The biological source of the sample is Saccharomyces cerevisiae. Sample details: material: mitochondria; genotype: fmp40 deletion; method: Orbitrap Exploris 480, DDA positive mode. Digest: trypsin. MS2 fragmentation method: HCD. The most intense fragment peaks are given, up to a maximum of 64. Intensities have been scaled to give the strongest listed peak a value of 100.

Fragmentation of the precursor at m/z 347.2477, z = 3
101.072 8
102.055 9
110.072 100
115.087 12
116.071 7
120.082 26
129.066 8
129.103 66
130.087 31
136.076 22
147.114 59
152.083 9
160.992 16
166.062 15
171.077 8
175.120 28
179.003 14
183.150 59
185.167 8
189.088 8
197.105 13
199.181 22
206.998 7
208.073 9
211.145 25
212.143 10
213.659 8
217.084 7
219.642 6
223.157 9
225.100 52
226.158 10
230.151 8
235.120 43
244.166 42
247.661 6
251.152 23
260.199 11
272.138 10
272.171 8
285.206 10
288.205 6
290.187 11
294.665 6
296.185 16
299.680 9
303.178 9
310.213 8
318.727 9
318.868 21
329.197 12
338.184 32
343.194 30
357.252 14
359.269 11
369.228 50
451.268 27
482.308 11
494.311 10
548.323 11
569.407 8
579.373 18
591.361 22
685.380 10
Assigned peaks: 129.103 is y1-18, 130.087 is y1-17, 147.114 is y1, 212.143 is b2-18, 230.151 is b2, 260.199 is y2, 285.206 is y5^2, 359.269 is y3, 569.407 is y5
Putative peptide: KTKLPIVIK
Confidence: probable, 90%
Elemental formula: C50H94N12O11
Calculated monoisotopic mass: 1038.7165 Da
Precursor error: +4.6 ppm
Matched intensity: 18%
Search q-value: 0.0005
From protein: L-lactate dehydrogenase (cytochrome) (CYB2, P00175)
Protein positions: 421-429
Residues whose order the peaks leave open: K1-T2, K3-L4, P5-I6
Probably co-isolated: SHLIPHLPK [z=3] - 225.100 is b2, 244.166 is y2, 338.184 is b3, 357.252 is y3, 451.268 is b4, 494.311 is y4, 548.323 is b5, 591.361 is y5, 685.380 is b6